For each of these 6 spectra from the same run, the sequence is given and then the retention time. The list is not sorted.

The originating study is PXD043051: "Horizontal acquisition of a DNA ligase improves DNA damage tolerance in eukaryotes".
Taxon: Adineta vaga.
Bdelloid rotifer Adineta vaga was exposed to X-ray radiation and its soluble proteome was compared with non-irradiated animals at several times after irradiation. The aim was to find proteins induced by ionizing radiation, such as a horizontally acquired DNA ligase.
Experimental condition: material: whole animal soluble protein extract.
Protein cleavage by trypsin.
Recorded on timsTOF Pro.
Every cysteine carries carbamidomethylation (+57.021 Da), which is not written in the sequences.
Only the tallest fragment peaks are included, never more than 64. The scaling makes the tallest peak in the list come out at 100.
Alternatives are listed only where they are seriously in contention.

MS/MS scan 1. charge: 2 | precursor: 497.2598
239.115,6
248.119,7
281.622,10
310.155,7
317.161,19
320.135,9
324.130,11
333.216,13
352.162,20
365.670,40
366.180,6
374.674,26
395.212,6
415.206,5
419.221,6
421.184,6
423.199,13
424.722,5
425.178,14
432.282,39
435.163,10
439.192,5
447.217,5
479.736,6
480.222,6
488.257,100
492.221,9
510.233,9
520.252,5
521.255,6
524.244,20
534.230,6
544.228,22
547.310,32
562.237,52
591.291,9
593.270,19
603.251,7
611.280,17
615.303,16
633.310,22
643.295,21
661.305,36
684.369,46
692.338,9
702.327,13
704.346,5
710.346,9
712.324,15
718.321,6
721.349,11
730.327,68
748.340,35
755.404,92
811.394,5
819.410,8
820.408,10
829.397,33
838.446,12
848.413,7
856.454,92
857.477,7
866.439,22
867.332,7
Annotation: 333.216 y3+; 432.282 y4+; 547.310 y5+; 684.369 y6+; 755.404 y7+; 856.454 y8+; 239.115 b2+; 310.155 b3+; 447.217 b4+; 562.237 b5+; 281.622 b5++; 661.305 b6+; 748.340 b7+; 374.674 b7++; 838.446 y8-H2O+; 544.228 b5-H2O+; 643.295 b6-H2O+; 730.327 b7-H2O+; 365.670 b7-H2O++; 829.397 b8-H2O+; 415.206 b8-H2O++; 633.310 a6+; 488.257 precursor-H2O++; 324.130 internal-AHD; 352.162 internal-HDV; 423.199 internal-AHDV; 425.178 internal-TAHD; 439.192 internal-HDVS
Assignment: HTAHDVSVK (very high)
RT: 0.2 min

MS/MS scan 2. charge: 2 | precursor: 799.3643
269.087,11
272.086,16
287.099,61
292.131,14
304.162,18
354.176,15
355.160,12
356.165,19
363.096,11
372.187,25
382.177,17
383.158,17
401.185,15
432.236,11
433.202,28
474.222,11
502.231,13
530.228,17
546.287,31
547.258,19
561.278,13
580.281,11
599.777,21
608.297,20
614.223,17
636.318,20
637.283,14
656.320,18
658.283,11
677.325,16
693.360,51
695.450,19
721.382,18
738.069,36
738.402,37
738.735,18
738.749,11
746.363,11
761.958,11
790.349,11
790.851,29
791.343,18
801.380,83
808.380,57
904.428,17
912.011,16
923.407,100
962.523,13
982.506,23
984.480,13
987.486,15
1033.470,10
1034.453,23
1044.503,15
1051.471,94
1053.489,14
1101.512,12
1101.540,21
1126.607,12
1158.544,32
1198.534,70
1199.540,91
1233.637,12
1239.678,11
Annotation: 304.162 y2+; 433.202 y3+; 546.287 y4+; 693.360 y5+; 808.380 y6+; 923.407 y7+; 1051.471 y8+; 1198.534 y9+; 599.777 y9++; 656.320 y10++; 287.099 b3+; 547.258 b5+; 790.349 b7+; 791.343 y6-NH3+; 1033.470 y8-H2O+; 1034.453 y8-NH3+; 269.087 b3-H2O+; 382.177 b4-H2O+; 383.158 b4-NH3+; 530.228 b5-NH3+; 658.283 b6-NH3+; 790.851 precursor-NH3++; 1199.540 y9+ isotope
Assignment: DNGLFQDDFIEER (very high)
Apparently also in the isolation window: IVIIGGGPCGLGAAWR (2+), giving 432.236 y3+; 987.486 y9+; 1044.503 y10+; 1158.544 y12+
RT: 72.2 min

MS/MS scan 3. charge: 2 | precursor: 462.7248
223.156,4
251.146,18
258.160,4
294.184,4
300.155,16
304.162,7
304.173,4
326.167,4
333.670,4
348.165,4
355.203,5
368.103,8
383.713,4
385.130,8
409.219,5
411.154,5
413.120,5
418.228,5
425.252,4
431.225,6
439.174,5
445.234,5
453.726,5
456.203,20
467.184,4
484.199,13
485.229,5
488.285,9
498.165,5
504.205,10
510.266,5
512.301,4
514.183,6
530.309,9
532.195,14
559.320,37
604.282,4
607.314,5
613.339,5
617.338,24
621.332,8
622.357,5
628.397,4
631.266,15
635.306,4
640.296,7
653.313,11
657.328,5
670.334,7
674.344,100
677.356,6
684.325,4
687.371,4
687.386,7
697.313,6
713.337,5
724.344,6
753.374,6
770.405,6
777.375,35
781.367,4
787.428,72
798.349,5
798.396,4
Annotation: 294.184 y2+; 530.309 y4+; 617.338 y5+; 777.375 y6+; 532.195 b4+; 631.266 b5+; 512.301 y4-H2O+; 514.183 b4-H2O+; 504.205 a4+; 453.726 precursor-H2O++
Assignment: FCSHVFK (very high)
Apparently also in the isolation window: HLDAALER (2+), giving 304.162 y2+; 488.285 y4+; 559.320 y5+; 621.332 b6+; 674.344 y6+; 787.428 y7+
RT: 12.8 min

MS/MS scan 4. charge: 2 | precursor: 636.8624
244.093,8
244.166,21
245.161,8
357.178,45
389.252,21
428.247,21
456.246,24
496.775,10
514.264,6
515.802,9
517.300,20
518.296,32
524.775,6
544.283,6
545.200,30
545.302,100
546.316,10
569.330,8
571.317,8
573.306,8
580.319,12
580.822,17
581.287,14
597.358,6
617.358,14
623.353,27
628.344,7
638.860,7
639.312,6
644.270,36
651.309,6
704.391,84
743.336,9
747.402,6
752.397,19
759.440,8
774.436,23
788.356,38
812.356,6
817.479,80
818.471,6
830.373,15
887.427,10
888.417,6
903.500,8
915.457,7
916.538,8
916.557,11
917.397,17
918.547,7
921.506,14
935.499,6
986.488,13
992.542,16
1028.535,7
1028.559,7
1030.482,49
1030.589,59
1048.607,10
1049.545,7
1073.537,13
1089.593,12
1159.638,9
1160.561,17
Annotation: 389.252 y3+; 518.296 y4+; 617.358 y5+; 704.391 y6+; 817.479 y7+; 916.538 y8+; 1030.589 y9+; 515.802 y9++; 1159.638 y10+; 580.319 y10++; 357.178 b3+; 456.246 b4+; 569.330 b5+; 571.317 y10-H2O++; 428.247 a4+; 628.344 precursor-NH3++; 580.822 y10++ isotope
Assignment: IENVISVENKK (very high)
RT: 21.6 min

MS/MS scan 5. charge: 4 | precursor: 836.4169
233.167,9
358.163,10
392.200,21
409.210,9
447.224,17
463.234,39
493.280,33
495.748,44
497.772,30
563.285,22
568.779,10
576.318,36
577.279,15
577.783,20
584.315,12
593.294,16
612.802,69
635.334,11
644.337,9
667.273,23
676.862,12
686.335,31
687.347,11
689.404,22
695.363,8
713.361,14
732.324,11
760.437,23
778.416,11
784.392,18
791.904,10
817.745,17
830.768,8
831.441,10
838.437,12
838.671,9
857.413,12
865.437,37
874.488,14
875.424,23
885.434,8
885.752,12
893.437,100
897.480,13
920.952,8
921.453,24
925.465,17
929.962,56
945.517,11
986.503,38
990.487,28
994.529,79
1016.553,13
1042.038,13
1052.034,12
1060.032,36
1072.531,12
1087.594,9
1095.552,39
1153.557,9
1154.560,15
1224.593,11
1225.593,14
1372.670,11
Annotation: 392.200 y3+; 463.234 y4+; 576.318 y5+; 689.404 y6+; 760.437 y7+; 874.488 y8+; 945.517 y9+; 1016.553 y10+; 1087.594 y11+; 676.862 y13++; 791.904 y15++; 865.437 y16++; 929.962 y17++; 986.503 y18++; 1060.032 y19++; 1095.552 y20++; 1225.593 y22++; 493.280 b4+; 778.416 b7+; 893.437 b8+; 447.224 b8++; 990.487 b9+; 495.748 b9++; 1153.557 b10+; 577.279 b10++; 1224.593 b11+; 612.802 b11++; 686.335 b12++; 885.434 b24+++; 920.952 y17-H2O++; 921.453 y17-NH3++; 875.424 b8-H2O+; 577.783 b10++ isotope
Assignment: IIHEPTSDPYAFIEFTEHQAAANALLAMNK (very high)
RT: 89.1 min

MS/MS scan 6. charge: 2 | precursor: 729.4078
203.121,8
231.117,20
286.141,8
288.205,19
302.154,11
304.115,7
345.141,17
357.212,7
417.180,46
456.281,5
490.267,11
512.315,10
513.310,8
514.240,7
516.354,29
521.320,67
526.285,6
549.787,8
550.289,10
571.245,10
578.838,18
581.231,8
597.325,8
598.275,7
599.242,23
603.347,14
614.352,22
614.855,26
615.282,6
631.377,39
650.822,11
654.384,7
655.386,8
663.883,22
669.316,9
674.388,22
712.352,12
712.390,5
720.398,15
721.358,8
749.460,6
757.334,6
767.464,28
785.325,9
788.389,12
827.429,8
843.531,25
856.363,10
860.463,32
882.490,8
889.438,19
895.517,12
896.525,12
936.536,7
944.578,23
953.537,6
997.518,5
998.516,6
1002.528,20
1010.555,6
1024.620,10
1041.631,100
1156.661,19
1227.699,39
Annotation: 516.354 y4+; 631.377 y5+; 843.531 y7+; 944.578 y8+; 1041.631 y9+; 521.320 y9++; 1156.661 y10+; 578.838 y10++; 1227.699 y11+; 614.352 y11++; 663.883 y12++; 231.117 b2+; 302.154 b3+; 417.180 b4+; 615.282 b6+; 827.429 b8+; 357.212 y6-NH3++; 512.315 y9-H2O++; 203.121 a2+; 720.398 precursor-H2O++; 286.141 internal-VAD; 456.281 internal-LVDK; 526.285 internal-PTLVD; 654.384 internal-PTLVDK; 614.855 y11++ isotope
Assignment: MVADPTLVDKLQK (very high)
RT: 43.9 min